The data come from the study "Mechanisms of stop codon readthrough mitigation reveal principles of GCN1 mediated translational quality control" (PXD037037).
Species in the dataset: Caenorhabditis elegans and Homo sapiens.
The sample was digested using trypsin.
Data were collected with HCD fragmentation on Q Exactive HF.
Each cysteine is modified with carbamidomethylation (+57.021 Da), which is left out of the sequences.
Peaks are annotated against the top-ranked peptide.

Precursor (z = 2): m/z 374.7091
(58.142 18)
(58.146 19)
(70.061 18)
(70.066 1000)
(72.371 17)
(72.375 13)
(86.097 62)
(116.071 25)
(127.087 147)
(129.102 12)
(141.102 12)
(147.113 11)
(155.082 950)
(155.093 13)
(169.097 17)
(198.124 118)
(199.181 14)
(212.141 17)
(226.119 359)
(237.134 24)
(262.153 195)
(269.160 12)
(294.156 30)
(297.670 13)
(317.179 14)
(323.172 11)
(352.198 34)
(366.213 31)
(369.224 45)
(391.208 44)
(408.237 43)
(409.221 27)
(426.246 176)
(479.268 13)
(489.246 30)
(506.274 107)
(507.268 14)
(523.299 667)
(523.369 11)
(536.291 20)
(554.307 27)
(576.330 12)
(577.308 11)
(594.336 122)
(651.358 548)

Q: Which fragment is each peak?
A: 70.066 -> Imm-P, 116.071 -> y1+, 127.087 -> a2+, 141.102 -> internal AP-CO, 155.082 -> b2+, 169.097 -> internal AP, 198.124 -> a3+, 226.119 -> b3+, 262.153 -> y5++, 297.670 -> y6++, 317.179 -> b7++, 323.172 -> b4+, 352.198 -> y3-NH3+, 369.224 -> y3+, 408.237 -> y4-H2O+, 409.221 -> y4-NH3+, 426.246 -> y4+, 506.274 -> y5-NH3+, 523.299 -> y5+, 577.308 -> y6-NH3+, 594.336 -> y6+, 651.358 -> y7+

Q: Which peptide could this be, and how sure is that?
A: PGAPGPRP - high, 99%